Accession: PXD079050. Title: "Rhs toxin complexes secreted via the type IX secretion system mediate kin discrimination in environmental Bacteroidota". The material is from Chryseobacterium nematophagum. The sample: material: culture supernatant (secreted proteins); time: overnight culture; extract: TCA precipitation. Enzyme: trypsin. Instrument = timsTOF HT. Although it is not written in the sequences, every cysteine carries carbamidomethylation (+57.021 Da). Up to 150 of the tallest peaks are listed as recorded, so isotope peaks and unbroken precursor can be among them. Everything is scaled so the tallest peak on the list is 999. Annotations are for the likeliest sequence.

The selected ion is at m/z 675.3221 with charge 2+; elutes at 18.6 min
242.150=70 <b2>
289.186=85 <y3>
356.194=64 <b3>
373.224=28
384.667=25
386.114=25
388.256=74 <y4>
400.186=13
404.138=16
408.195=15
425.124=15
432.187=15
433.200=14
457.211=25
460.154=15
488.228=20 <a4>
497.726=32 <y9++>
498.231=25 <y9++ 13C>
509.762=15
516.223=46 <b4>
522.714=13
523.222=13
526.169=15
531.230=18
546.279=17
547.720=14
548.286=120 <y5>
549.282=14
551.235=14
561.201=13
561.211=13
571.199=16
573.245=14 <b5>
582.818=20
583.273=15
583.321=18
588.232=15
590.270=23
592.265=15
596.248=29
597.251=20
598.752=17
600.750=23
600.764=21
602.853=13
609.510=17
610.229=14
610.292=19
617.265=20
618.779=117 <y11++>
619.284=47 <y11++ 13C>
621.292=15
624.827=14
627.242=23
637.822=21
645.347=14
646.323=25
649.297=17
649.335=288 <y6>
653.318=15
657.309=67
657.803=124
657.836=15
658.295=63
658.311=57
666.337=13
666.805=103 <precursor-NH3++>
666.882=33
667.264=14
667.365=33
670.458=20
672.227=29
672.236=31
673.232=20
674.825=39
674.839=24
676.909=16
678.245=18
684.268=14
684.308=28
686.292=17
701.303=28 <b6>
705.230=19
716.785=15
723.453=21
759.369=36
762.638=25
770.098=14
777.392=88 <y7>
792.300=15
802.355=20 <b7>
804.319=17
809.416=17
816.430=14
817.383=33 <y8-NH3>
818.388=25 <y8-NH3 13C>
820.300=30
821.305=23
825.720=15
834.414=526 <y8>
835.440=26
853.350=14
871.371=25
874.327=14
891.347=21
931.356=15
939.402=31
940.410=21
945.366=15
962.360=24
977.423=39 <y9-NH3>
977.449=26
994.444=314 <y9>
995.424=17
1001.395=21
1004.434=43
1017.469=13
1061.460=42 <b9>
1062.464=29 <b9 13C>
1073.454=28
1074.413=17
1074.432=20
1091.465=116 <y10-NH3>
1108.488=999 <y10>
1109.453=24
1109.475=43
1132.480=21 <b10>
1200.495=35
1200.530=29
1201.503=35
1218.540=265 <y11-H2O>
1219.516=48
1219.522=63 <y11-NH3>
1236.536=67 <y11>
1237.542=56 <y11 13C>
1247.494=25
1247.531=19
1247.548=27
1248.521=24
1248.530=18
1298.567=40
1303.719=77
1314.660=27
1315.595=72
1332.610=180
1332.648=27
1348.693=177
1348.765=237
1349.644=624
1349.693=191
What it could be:
* LQNCGQTCVAAK (very strong)
Modifications: only the fixed ones; Formula: C53H92N18O19S2; Precursor mass error: +5.1 ppm; Backbone bonds with an ion: 10 of 11